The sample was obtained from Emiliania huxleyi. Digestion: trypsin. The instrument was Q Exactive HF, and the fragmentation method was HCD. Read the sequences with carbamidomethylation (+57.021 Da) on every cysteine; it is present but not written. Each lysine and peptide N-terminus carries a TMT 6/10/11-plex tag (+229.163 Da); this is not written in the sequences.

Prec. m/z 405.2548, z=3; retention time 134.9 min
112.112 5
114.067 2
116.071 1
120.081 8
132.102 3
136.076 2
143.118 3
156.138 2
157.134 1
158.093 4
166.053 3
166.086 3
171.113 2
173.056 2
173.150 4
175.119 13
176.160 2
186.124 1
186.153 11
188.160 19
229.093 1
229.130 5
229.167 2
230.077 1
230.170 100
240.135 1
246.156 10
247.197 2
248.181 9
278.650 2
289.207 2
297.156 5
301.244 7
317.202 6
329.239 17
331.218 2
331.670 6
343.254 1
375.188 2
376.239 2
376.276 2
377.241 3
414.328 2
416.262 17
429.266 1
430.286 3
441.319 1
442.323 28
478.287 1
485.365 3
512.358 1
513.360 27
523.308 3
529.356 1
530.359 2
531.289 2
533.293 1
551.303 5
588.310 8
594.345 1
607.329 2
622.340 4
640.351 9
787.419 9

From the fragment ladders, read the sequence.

In neutral form, the 3+ precursor at m/z 405.2548 has a mass of 1212.743 Da.

The y series is read from the C-terminus and starts from water plus a proton (19.018):
y1 175.119: +156.101 = R
y2 246.156: +71.037 = A
y4 416.262: +170.106 = a gap that fits A + V, or G + L/I (order open)
y5 531.289: +115.027 = D
y6 588.310: +57.021 = G
Gap between the last y ion and the whole peptide (MH+): 625.44 = a gap that this step does not resolve

b ladder, read from the N-terminal end, beginning with a proton (1.007):
b1 329.239: +328.232 = V with the terminal +229.16
b2 442.323: +113.084 = L/I
b3 513.360: +71.037 = A

Across the two ladders, b 513.360 to the complement of y 588.310: 113.09 = L/I

Reading, N- to C-terminus: VLALGD{170.106}AR (unresolved stretches are given as masses). Each L may be isoleucine.

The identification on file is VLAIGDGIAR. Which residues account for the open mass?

170.106: GI, 170.106 by calculation
The peptide's calculated mass is 1212.739 Da.

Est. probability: 0.99
Ion assignments: y1-NH3 (158.09); y1 (175.12); y2-NH3 (229.13); GDG internal (230.08); whole tag (230.17); y2 (246.16); a1 (301.24); b1 (329.24); a2 (414.33); y4 (416.26); b2 (442.32); a3 (485.37); b3 (513.36); y5 (531.29); y6 (588.31)